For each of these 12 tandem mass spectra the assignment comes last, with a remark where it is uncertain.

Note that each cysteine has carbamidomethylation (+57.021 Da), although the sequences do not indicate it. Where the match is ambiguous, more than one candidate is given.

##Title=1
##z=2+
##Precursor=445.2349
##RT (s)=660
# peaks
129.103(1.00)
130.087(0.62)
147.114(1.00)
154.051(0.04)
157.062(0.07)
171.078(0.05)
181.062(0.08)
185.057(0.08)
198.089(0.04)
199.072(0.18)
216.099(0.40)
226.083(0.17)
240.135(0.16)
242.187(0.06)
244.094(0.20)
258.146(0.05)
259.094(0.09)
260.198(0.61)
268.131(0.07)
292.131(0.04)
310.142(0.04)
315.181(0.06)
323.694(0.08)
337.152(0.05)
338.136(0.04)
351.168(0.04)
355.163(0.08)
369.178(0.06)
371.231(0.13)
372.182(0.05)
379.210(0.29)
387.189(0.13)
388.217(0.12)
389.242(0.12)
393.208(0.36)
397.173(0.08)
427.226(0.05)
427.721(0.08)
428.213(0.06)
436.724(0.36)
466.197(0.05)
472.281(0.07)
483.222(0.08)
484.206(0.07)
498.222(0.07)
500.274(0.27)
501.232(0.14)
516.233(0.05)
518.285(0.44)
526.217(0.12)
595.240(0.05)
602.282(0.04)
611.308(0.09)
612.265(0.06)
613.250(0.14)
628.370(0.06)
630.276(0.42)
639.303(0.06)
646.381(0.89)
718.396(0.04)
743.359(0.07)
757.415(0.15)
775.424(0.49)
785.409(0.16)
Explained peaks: {"147.114": "y1", "260.198": "y2", "389.242": "y3", "518.285": "y4", "646.381": "y5", "323.694": "y5²⁺", "775.424": "y6", "388.217": "y6²⁺", "244.094": "b2", "501.232": "b4", "630.276": "b5", "743.359": "b6", "372.182": "b6²⁺", "129.103": "y1-H2O", "130.087": "y1-NH3", "242.187": "y2-H2O", "371.231": "y3-H2O", "500.274": "y4-H2O", "628.370": "y5-H2O", "315.181": "y5-NH3²⁺", "757.415": "y6-H2O", "379.210": "y6-H2O²⁺", "226.083": "b2-H2O", "355.163": "b3-NH3", "483.222": "b4-H2O", "484.206": "b4-NH3", "612.265": "b5-H2O", "613.250": "b5-NH3", "216.099": "a2", "602.282": "a5", "436.724": "precursor-NH3²⁺", "240.135": "int EK-H2O", "258.146": "int EK", "259.094": "int EE", "369.178": "int EKE-H2O", "387.189": "int EKE", "516.233": "int EKEE"}
Rank 1: NEKEEIK
Confidence: 95%
Mods: none | Calculated mass: 888.4553 Da | Mass error: -0.0 ppm | Explained intensity: 81% | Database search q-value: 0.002 | Source protein: Kinesin-like protein KIF20B isoform X1 (LOC113499871, A0A7E5W7P1) | Order not fixed by the main ion series: none

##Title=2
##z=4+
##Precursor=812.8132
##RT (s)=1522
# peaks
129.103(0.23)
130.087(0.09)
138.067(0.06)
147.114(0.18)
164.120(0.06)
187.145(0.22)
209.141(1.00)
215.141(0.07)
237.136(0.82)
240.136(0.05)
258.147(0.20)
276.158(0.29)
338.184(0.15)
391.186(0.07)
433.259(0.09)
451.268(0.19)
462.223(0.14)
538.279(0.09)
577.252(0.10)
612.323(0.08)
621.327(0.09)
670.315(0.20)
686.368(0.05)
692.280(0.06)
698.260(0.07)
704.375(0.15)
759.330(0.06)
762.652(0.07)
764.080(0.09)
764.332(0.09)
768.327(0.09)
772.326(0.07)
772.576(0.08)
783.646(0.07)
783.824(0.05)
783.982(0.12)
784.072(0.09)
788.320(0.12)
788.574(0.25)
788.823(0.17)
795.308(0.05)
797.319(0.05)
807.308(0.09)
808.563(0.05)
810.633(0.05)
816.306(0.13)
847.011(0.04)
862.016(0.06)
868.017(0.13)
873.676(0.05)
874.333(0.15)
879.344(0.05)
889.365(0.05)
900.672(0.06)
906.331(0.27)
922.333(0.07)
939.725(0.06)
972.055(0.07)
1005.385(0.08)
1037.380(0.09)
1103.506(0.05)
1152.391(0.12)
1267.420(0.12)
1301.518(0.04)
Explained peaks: no ion series assigned
Rank 1: unassigned

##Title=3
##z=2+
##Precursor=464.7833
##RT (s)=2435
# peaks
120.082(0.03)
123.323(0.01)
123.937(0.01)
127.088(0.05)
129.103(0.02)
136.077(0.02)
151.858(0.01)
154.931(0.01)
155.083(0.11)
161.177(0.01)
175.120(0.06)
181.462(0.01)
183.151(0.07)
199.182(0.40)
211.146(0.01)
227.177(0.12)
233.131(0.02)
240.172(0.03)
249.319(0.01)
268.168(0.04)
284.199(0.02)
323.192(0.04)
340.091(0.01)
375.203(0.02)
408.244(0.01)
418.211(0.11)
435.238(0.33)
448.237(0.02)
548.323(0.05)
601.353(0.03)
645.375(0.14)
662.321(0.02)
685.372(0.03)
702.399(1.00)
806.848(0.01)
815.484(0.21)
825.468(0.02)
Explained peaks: {"175.120": "y1", "435.238": "y3", "548.323": "y4", "645.375": "y5", "323.192": "y5²⁺", "702.399": "y6", "815.484": "y7", "408.244": "y7²⁺", "227.177": "b2", "284.199": "b3", "418.211": "y3-NH3", "685.372": "y6-NH3", "199.182": "a2", "127.088": "int GP-CO", "155.083": "int GP", "183.151": "int PI-CO", "211.146": "int PI", "268.168": "int LGP", "136.077": "imm(Y)"}
Rank 1: ILGPIPYR
Confidence: 95%
Mods: none | Calculated mass: 927.5542 Da | Mass error: -2.3 ppm | Explained intensity: 90% | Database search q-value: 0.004 | Source protein: Serine/threonine-protein kinase ppk5 isoform X1 (LOC113492627, A0A7E5VCG7) | Order not fixed by the main ion series: P6-Y7

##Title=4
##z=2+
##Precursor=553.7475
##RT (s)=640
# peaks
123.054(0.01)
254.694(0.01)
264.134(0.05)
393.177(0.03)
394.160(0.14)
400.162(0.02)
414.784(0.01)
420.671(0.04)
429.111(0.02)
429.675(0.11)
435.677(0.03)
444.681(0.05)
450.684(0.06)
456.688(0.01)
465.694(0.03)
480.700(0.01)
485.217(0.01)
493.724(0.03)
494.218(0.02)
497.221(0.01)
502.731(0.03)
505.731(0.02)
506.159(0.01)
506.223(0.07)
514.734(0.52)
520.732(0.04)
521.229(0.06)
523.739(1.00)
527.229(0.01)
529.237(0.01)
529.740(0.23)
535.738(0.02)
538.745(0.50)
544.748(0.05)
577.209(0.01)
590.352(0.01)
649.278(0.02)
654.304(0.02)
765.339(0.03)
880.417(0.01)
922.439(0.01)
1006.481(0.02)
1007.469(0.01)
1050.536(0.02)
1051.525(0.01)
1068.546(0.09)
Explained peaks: no ion series assigned
Rank 1: none found

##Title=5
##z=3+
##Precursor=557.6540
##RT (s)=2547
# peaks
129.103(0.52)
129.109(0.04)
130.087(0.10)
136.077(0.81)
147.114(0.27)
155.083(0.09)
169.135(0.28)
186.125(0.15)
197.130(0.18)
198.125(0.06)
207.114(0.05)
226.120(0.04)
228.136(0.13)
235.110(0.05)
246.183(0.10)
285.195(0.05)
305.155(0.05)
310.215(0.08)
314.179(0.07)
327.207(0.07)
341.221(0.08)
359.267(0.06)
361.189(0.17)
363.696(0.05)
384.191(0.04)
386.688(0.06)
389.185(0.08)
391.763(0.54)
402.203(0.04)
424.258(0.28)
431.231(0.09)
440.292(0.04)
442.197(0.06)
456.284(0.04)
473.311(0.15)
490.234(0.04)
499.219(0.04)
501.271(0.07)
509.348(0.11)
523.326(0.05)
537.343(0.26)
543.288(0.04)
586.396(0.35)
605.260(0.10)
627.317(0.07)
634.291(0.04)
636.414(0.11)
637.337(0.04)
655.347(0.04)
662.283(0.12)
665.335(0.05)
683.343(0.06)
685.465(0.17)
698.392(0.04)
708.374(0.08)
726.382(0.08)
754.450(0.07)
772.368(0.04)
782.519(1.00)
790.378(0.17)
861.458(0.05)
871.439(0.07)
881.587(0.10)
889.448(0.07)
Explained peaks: no ion series assigned
Rank 1: unassigned

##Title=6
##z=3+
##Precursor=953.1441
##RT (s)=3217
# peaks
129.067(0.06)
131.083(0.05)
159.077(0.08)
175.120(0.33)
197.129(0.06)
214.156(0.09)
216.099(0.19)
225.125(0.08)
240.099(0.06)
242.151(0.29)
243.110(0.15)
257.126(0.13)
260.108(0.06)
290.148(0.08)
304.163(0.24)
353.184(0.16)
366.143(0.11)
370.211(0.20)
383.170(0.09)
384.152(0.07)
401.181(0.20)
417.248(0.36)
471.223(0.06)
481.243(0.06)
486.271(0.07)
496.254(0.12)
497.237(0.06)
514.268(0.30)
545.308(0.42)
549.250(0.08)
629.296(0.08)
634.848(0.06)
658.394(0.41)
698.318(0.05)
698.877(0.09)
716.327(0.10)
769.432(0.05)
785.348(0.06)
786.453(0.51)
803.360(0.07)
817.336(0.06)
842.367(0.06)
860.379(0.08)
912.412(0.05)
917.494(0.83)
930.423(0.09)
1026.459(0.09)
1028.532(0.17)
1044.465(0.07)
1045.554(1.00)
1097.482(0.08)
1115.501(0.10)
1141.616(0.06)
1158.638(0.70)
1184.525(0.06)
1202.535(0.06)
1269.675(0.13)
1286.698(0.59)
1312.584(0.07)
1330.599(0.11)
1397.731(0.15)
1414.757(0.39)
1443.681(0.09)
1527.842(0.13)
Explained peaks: no ion series assigned
Rank 1: none found

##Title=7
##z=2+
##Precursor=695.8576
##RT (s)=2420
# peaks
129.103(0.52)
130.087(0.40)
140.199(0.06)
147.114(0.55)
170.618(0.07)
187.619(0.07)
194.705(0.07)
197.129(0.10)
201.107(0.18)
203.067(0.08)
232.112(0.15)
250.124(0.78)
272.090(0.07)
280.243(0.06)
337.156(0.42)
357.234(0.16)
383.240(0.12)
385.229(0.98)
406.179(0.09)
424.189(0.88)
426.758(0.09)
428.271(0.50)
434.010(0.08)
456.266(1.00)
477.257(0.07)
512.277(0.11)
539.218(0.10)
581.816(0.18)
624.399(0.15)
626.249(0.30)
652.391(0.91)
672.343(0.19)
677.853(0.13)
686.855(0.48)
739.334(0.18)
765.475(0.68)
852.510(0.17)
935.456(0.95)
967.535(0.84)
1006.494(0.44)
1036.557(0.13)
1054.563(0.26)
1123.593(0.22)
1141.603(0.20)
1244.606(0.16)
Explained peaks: no ion series assigned
Rank 1: no peptide assigned

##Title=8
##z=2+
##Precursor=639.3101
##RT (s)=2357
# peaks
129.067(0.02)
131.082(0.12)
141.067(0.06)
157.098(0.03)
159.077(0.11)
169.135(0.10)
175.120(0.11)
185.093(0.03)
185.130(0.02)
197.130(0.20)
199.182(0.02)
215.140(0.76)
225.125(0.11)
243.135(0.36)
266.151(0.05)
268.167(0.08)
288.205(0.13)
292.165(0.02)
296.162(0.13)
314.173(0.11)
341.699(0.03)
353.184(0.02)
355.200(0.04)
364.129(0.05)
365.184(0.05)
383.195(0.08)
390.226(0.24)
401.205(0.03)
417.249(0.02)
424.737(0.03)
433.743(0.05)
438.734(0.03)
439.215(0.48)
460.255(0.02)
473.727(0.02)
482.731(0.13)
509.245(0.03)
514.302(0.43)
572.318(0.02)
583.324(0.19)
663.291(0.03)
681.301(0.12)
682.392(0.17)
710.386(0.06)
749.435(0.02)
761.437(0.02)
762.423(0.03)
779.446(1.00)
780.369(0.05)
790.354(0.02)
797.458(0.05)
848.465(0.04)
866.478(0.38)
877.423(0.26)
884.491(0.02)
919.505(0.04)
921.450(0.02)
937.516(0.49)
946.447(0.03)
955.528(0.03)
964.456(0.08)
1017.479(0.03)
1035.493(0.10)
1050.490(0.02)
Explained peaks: no ion series assigned
Rank 1: unidentified

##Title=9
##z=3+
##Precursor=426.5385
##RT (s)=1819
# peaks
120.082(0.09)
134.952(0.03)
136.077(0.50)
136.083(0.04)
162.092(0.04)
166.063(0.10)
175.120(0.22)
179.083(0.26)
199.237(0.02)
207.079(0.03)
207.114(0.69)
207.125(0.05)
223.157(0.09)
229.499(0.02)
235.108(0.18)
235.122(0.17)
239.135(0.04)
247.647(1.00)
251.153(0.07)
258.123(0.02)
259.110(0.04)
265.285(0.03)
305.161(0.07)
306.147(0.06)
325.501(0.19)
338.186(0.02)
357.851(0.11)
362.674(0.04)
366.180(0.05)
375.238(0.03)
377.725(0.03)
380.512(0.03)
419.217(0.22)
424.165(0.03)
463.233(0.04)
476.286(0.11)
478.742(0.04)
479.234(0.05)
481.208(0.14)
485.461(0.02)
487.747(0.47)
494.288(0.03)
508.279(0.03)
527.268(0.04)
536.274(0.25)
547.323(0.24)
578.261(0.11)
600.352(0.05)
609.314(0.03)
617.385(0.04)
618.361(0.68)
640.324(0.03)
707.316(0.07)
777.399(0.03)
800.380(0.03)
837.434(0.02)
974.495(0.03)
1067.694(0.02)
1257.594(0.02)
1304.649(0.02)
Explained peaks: no ion series assigned
Rank 1: none found

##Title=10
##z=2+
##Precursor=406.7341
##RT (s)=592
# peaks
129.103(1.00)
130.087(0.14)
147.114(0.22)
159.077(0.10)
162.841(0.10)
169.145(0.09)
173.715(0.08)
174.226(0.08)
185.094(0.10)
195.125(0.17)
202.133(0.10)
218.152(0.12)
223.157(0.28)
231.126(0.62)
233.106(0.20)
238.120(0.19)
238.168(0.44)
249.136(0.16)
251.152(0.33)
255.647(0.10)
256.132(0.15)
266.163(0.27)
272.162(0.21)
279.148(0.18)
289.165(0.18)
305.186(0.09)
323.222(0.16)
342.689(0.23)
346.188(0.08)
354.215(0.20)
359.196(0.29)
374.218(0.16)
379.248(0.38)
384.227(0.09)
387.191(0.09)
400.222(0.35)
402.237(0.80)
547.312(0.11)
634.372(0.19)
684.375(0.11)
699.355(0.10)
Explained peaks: no ion series assigned
Rank 1: no peptide assigned

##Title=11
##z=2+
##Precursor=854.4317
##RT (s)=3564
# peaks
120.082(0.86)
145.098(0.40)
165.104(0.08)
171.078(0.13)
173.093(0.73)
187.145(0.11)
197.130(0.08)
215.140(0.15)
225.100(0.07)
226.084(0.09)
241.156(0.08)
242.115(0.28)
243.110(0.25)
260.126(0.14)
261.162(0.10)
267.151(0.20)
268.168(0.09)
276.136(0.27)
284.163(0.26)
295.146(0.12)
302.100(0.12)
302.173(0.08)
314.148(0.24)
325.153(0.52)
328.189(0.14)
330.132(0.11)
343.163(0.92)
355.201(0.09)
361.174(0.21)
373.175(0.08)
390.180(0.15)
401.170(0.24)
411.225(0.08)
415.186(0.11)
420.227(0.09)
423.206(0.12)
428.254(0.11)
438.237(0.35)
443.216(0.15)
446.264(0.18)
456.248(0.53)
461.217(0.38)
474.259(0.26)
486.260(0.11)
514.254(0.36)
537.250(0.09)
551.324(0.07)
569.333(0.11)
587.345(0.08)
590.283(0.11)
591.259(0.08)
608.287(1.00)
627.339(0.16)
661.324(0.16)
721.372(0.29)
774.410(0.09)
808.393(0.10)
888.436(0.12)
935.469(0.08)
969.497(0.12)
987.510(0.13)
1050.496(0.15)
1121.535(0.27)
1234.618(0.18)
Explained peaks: no ion series assigned
Rank 1: unknown

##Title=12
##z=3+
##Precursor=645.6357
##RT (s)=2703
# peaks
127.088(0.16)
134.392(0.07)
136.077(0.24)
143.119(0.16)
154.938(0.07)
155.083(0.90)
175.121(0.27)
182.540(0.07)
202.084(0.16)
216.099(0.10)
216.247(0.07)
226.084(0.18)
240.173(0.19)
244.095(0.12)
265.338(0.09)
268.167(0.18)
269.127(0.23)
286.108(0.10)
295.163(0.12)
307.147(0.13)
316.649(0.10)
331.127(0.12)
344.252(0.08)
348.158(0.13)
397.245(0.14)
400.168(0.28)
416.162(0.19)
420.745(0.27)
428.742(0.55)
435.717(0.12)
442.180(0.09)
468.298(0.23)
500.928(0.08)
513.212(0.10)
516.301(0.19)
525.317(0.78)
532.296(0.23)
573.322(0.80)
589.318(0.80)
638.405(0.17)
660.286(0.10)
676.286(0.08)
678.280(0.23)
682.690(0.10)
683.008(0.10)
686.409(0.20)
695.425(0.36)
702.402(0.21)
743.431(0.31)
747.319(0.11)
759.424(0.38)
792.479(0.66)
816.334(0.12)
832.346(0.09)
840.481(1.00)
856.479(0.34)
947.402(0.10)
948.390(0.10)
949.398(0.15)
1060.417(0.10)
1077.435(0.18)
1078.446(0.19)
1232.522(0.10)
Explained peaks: no ion series assigned
Rank 1: no confident match

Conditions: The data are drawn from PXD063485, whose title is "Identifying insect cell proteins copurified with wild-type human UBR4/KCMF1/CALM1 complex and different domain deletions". The specimen is from Trichoplusia ni. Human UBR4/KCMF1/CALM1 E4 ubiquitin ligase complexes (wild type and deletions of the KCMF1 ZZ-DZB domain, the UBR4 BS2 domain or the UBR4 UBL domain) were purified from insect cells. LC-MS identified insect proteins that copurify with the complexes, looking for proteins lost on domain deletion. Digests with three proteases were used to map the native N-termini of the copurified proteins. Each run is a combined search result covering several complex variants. Enzymatic digestion was performed using trypsin. Precursors were fragmented using HCD; instrument: Orbitrap Exploris 480.